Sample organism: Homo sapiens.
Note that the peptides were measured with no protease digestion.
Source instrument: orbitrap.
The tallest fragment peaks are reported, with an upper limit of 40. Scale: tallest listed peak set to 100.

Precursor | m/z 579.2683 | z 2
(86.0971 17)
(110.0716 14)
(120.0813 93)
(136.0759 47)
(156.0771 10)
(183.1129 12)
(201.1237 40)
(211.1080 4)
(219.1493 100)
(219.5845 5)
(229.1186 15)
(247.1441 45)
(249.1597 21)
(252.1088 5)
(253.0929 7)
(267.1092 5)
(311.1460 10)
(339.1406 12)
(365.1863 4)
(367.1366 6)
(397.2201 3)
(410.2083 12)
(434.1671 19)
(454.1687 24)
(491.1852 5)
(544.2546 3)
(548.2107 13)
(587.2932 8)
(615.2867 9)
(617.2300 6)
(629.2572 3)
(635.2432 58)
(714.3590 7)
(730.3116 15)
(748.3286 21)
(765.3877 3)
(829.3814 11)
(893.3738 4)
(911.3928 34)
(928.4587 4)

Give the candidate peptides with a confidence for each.
FVYISGGHDY
How sure: confident

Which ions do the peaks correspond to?
86.0971 (imm(L/I)), 110.0716 (imm(H)), 120.0813 (imm(F)), 136.0759 (imm(Y)), 183.1129 (internal IS-H2O), 201.1237 (internal IS), 219.1493 (a2), 247.1441 (b2), 252.1088 (internal GGH), 253.0929 (internal HD), 339.1406 (internal SGGH), 367.1366 (internal GGHD), 410.2083 (b3), 434.1671 (y3), 491.1852 (y4), 548.2107 (y5), 617.2300 (y6-H2O), 635.2432 (y6), 730.3116 (y7-H2O), 748.3286 (y7), 893.3738 (y8-H2O), 911.3928 (y8)
Probably mixed in: EVVDGLM[Oxidation]LQH, 2+, precursor 578.79. Ions: 156.0771 (y1), 229.1186 (b2), 397.2201 (y3), 544.2546 (y4), 714.3590 (y6), 928.4587 (y8)